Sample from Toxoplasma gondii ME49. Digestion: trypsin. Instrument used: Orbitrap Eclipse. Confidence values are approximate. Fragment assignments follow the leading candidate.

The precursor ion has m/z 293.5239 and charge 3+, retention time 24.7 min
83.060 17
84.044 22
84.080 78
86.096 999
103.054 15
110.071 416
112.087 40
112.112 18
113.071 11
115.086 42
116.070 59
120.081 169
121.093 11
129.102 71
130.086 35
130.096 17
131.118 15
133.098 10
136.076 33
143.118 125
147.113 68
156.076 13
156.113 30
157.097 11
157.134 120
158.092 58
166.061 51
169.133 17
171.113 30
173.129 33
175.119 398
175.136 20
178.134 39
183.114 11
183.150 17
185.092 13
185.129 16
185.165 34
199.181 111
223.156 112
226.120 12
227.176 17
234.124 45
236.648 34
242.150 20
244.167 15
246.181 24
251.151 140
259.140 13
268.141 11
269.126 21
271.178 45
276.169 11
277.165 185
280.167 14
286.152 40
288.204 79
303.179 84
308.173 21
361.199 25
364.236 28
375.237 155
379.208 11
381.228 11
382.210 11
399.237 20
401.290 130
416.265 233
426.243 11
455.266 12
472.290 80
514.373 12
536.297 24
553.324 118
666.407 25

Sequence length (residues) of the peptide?
Peptide length = 7 residues.

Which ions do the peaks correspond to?
Imm-L/I = 86.096 | Imm-H = 110.071 | y1 = 175.119 | y3 = 416.265 | y4++ = 277.165 | int(LH) = 251.151 | y4 = 553.324 | int(LH-CO) = 223.156 | int(IL-CO) = 199.181 | y2 = 303.179 | y1-NH3 = 158.092 | Imm-R-NH3 = 112.087 | y2-NH3 = 286.152 | a2 = 185.165 | int(ILH) = 364.236 | y5 = 666.407 | y4-NH3 = 536.297 | Imm-Q-NH3 = 84.044 | int(LQ) = 242.150 | y3-NH3 = 399.237 | int(IL) = 227.176 | int(HLQ) = 379.208

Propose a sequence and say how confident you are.
VILHLQR
Estimated probability: 98%